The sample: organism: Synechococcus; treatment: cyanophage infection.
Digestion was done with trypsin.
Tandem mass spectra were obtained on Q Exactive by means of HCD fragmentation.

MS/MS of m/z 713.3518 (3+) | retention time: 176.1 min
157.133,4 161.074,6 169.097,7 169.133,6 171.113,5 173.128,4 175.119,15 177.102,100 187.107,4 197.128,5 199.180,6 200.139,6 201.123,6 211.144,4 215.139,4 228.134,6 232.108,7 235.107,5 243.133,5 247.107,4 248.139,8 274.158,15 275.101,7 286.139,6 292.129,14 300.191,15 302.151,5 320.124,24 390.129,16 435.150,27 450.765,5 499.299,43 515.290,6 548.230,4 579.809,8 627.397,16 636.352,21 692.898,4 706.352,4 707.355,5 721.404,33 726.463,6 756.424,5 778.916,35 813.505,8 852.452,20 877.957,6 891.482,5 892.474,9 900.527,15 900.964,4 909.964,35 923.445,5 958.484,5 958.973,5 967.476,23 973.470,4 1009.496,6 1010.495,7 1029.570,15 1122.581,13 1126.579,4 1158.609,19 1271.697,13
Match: (cam)-FDDFDGLLEESSVKPVQR
Match confidence: 80%
Runners-up: another sequence or form [20%]
Peak labels: 177.102 = a1 | 499.299 = y4 | 909.964 = y16++ | 778.916 = y14++ | 721.404 = y13++ | 435.150 = b3 | 320.124 = b2 | 967.476 = y17++ | 636.352 = y11++ | 852.452 = y15++ | 1158.609 = y10 | 627.397 = y5 | 900.527 = y8 | 175.119 = y1 | 1029.570 = y9 | 292.129 = a2 | 1271.697 = y11 | 579.809 = y10++ | 169.097 = int. SV-H2O | 200.139 = int. VQ-CO | 515.290 = y9++ | 286.139 = int. DGL | 726.463 = y6 | 169.133 = int. PV-CO | 228.134 = int. VQ | 707.355 = precursor-H2O+++ | 197.128 = int. PV | 958.973 = y17-NH3++ | 171.113 = int. GL | 243.133 = int. LE | 450.765 = y8++ | 692.898 = y12++ | 187.107 = int. SV | 215.139 = int. LE-CO | 973.470 = b17-H2O++ | 900.964 = y16-H2O++